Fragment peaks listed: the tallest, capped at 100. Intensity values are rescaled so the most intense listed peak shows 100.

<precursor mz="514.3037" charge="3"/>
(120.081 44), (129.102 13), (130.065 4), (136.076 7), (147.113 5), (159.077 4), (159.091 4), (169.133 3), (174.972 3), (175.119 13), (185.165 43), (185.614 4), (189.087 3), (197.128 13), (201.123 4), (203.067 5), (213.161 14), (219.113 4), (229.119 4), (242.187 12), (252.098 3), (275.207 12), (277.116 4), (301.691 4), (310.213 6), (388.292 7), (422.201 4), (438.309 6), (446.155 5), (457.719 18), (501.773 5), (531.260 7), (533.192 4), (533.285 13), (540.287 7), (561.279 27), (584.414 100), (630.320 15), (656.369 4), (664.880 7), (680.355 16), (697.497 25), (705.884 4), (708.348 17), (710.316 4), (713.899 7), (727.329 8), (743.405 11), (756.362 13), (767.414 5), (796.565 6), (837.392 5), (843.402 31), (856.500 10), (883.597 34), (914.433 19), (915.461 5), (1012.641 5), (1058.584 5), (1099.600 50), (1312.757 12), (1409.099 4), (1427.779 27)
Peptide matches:
#1 LVDSNESVIPVLKK - 0.99
Molecular formula: C69H121N17O22; Theoretical neutral mass: 1539.8872 Da; Mass error: +1.3 ppm; Intensity explained: 38%; Bonds covered: 9 of 13; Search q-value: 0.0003; Residues whose order the peaks leave open: L1-V2, D3-N5, P10-V11
What each peak is:
ion	m/z
y5	584.41
a2	185.17
y8	883.60
y6	697.50
b2	213.16
y1-H2O	129.10
y2	275.21
b7-H2O	727.33
y12++	664.88
y3	388.29
int(VIP)	310.21
int(PVLK)	438.31
y7	796.57
y9	1012.64
y1	147.11
int(DSNE)	446.16

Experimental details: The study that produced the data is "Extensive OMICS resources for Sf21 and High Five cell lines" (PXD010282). The study's record names Spodoptera frugiperda and Trichoplusia ni. Sample details: strain: High Five; material: cells; extract: tryptic peptides, high pH reversed-phase prefractionated; method: MaxQuant Andromeda peak list, HCD FTMS. Proteins were proteolysed with trypsin. Note that fragments of known charge are reported as if singly charged.